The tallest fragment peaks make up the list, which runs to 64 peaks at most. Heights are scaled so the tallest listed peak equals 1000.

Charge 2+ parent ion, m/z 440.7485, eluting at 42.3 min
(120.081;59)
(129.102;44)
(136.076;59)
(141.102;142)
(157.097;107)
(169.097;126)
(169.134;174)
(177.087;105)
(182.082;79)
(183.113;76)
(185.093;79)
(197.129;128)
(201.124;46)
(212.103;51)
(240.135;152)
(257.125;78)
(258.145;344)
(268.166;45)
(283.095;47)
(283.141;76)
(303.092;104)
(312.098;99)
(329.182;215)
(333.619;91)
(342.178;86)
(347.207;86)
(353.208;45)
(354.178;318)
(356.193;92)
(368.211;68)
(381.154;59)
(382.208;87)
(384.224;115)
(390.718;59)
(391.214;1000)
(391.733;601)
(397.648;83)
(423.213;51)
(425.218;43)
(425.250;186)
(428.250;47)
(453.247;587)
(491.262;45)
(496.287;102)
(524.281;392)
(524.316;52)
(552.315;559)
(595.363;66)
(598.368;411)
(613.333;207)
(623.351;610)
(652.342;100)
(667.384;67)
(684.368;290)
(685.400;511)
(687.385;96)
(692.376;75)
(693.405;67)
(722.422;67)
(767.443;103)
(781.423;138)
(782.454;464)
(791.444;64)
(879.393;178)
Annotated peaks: y3-H2O = 240.135, y3 = 258.145, b3 = 268.166, b5 = 382.208, a6 = 425.250, y5 = 428.250, b6 = 453.247, y8 = 613.333, b8 = 623.351, y10 = 781.423, b10 = 791.444
Call: VAPGGAGLPAA (90%); alternatively VPAGGAGLPAA (10%)
Precursor mass error: +1.2 ppm
Matched intensity: 23%
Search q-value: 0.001
Protein match: Homeobox protein goosecoid (GSC, P56915)
Position in protein: 62-72
Taxon: Homo sapiens
Order not fixed by the main ion series: A2-P3, G7-L8, P9-A10

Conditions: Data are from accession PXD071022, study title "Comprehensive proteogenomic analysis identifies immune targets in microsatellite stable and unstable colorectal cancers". The sample was prepared from Homo sapiens. The sample: material: primary tumor tissue (colon); clinical group: colorectal adenocarcinoma; extract: HLA class I peptides (W6/32 immunoprecipitation). Protease digestion: not performed. The mass spectrometer used for acquisition was Orbitrap Ascend.